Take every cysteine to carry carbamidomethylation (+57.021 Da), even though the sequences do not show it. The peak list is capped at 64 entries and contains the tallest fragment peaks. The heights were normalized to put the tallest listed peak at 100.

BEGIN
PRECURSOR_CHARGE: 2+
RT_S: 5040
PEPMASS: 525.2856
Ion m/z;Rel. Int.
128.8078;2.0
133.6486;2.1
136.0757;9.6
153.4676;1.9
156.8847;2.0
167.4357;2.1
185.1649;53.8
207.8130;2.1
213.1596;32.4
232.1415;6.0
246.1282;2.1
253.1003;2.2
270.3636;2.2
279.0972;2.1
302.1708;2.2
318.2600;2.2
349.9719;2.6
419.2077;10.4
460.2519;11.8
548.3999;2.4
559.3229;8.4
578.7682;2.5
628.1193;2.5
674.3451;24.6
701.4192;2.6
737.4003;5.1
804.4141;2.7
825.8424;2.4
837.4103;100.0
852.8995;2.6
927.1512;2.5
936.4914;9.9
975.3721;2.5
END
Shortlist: {"LVYDVK[Succinyl]GR": "confident"}
PTMs: succinylation on K6 | Calculated monoisotopic mass: 1048.5553 Da | Precursor error: +1.3 ppm | Backbone bonds with an ion: 6 of 7 | Protein: Small ribosomal subunit protein eS4B (RPS4B, P0CX36) | Protein positions: 101-108 | Protein's organism: Saccharomyces cerevisiae | Precursor neutral mass: 1048.557 Da | Residues the ladder does not order: G7-R8
Assigned peaks: imm. Y = 136.0757 | a2 = 185.1649 | b2 = 213.1596 | y2 = 232.1415 | YD internal = 279.0972 | y6++ = 419.2077 | y3 = 460.2519 | y4 = 559.3229 | y5 = 674.3451 | y6 = 837.4103 | y7 = 936.4914

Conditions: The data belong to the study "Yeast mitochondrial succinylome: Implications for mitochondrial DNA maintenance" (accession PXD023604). organism=Saccharomyces cerevisiae. The study maps lysine succinylation of proteins in purified mitochondria of Saccharomyces cerevisiae. Mitoplasts from wild type and an LSC1 deletion strain (succinyl-CoA ligase subunit) were analysed in biological triplicates, with anti-succinyllysine enrichment and a protein background aliquot. Digest: trypsin. Fragmentation by HCD; spectra measured on LTQ Orbitrap Elite.